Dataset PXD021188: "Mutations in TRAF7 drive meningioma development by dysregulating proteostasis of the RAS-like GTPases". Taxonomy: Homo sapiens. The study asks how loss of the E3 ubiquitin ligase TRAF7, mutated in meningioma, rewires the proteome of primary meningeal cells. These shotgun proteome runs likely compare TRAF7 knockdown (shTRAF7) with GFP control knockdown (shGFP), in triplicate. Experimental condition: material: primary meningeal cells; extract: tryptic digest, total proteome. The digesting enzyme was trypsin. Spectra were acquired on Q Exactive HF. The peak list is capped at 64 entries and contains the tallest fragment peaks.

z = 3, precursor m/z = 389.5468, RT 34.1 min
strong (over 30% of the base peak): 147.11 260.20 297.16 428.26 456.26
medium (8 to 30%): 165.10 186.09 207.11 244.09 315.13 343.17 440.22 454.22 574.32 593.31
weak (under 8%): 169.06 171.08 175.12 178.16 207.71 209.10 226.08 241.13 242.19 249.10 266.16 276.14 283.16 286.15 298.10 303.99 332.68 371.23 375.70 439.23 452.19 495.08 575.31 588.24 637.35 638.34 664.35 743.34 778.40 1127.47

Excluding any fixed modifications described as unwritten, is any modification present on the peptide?
No, there is none to report.

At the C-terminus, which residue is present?
Lysine, K.

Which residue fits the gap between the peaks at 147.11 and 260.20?
The interval measures 113.09 and matches leucine or isoleucine (L/I), residue mass 113.08.

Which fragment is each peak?
147.11,y1 +K
260.20,y2 +I
574.32,y5 +ANE
286.15,b2 +RE
343.17,b3 +G
456.26,b4 +I
593.31,b5 +H
297.16,b5 2+
664.35,b6 +A
332.68,b6 2+
778.40,b7 +N
454.22,b8 2+ +E
242.19,y2-H2O
371.23,y3-H2O
439.23,b4-NH3
575.31,b5-H2O
428.26,a4
186.09,int(AN)
209.10,int(HA)
226.08,int(NE-H2O)
244.09,int(NE)
315.13,int(ANE)
452.19,int(HANE)

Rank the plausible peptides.
REGIHANEIK
ID confidence: secure

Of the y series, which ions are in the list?
y1, y2 and y5.

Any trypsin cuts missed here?
1; cleavage was missed after R1.